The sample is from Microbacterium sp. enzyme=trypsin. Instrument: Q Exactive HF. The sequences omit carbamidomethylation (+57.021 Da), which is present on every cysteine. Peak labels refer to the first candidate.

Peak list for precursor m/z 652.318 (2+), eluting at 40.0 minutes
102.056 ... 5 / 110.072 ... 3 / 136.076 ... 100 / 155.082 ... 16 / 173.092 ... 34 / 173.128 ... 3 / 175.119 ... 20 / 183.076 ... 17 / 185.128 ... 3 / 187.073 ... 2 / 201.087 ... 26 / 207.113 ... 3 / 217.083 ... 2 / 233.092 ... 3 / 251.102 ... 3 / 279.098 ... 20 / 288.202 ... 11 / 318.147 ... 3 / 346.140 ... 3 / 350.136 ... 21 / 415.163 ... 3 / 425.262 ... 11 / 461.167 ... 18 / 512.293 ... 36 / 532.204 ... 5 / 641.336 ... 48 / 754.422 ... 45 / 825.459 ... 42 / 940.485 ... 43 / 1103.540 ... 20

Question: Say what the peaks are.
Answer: 136.076 [imm(Y)], 641.336 [y5], 754.422 [y6], 940.485 [y8], 825.459 [y7], 512.293 [y4], 173.092 [a2], 201.087 [b2], 350.136 [int AYD], 279.098 [int YD], 1103.540 [y9], 175.119 [y1], 461.167 [b4-H2O], 183.076 [b2-H2O], 288.202 [y2], 425.262 [y3], 102.056 [a1], 532.204 [b5-H2O], 346.140 [b3-H2O], 251.102 [int YD-CO], 185.128 [int AL], 110.072 [imm(H)], 187.073 [int DA], 217.083 [int ES]

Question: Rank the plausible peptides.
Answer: EAYDALESHLR
Estimated confidence: 99%
Competing matches: none in contention

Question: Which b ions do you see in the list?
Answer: b2.